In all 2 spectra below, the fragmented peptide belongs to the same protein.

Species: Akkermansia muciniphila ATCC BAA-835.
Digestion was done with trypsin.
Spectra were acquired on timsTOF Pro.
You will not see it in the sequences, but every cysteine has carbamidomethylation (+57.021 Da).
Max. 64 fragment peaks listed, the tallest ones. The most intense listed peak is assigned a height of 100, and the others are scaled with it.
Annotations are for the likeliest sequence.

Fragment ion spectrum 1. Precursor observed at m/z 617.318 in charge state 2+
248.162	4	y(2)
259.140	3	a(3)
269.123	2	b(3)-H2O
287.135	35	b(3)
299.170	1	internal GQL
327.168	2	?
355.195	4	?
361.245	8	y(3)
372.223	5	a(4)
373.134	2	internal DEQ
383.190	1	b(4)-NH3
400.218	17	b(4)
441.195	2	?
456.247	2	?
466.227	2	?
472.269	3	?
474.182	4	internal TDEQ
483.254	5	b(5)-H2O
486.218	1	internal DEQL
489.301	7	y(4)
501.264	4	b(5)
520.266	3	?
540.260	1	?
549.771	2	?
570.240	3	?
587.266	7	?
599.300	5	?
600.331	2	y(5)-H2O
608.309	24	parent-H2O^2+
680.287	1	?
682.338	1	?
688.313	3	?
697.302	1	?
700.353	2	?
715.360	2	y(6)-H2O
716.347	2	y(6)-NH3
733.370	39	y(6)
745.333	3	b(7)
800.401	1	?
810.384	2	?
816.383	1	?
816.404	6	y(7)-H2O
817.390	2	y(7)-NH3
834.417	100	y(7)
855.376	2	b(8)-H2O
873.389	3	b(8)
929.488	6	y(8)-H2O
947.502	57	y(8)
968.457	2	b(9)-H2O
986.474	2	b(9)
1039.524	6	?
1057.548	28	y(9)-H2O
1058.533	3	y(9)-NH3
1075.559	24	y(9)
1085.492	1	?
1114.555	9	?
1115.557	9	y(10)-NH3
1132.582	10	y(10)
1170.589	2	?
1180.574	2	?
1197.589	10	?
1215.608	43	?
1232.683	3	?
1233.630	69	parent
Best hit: TGQLTDEQLTK - 99%

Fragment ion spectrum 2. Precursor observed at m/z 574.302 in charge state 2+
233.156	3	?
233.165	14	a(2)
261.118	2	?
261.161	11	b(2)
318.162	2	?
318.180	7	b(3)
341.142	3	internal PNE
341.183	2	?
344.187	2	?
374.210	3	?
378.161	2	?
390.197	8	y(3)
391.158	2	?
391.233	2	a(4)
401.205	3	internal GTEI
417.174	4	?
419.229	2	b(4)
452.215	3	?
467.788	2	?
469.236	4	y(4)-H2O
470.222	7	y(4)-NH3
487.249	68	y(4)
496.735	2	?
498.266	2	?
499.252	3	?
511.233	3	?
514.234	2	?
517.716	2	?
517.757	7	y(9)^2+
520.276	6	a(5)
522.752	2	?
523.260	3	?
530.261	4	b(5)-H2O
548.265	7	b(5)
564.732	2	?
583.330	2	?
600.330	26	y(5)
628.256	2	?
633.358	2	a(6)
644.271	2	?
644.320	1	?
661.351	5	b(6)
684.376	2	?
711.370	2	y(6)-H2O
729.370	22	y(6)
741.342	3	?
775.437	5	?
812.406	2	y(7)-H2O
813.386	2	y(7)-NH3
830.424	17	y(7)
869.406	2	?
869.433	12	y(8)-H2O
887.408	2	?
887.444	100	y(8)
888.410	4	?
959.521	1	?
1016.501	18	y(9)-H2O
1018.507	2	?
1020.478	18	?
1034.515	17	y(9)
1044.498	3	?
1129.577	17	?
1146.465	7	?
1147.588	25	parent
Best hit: LFGTEIPNEK - 99%

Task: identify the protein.
Small ribosomal subunit protein uS13 (rpsM, B2UNG5).

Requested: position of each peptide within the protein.
LFGTEIPNEK (4-13), TGQLTDEQLTK (45-55).

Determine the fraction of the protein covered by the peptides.
In residues: 21 of 125, or 17%.